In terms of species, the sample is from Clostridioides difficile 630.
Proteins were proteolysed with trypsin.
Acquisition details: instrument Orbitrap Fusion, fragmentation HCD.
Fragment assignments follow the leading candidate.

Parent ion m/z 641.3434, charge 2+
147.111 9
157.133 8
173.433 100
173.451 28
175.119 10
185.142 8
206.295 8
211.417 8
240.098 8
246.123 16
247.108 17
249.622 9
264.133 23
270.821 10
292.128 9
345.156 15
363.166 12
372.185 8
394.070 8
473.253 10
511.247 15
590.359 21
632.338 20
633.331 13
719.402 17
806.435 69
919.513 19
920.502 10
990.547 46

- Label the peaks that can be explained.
  175.119 y1 +R, 590.359 y5, 719.402 y6 +E, 806.435 y7 +S, 919.513 y8 +I, 990.547 y9 +A, 292.128 b2 +QY, 363.166 b3 +A, 345.156 b3-H2O, 264.133 a2, 632.338 prec-H2O++

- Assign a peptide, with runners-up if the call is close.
  QYAISESSLKR [99%]

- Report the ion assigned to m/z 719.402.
  Ion: y6. m/z: 719.402. Corresponds to the last 6 residues (ESSLKR), charge 1+.

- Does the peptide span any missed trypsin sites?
  missed=1; after K10.